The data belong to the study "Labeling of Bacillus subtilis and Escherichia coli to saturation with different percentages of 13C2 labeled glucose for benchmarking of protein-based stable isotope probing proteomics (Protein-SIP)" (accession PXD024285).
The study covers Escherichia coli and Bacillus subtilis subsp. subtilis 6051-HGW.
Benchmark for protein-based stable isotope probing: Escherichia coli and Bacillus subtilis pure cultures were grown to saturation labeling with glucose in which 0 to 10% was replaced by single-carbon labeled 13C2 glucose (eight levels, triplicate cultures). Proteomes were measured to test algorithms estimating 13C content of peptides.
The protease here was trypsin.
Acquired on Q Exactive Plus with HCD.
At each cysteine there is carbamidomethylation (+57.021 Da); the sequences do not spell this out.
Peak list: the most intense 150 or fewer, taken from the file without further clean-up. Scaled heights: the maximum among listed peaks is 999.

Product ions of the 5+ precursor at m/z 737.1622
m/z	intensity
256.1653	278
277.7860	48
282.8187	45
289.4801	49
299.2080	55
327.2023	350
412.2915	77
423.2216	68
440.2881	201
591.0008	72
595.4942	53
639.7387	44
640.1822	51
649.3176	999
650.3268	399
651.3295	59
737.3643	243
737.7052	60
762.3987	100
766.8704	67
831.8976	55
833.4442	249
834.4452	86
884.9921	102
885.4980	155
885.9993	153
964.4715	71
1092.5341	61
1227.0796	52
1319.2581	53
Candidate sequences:
- AALAIGADGVM(ox)AEVHPDPSVALSDSAQQMAIPEFEK	fairly high, 85%
Modifications: oxidation on M11
Molecular formula: C159H253N41O55S2
Mass error: +1.2 ppm
Intensity explained: 70%
Bonds covered: 9 of 35
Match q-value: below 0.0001
Protein's organism: Bacillus subtilis
Marked peaks: 423.2216 y3 | 649.3176 y5 | 762.3987 y6 | 833.4442 y7 | 964.4715 y8 | 1092.5341 y9 | 256.1653 b3 | 327.2023 b4 | 440.2881 b5 | 299.2080 a4 | 412.2915 a5 | 650.3268 y5 M+1 | 651.3295 y5 M+2 | 834.4452 y7 M+1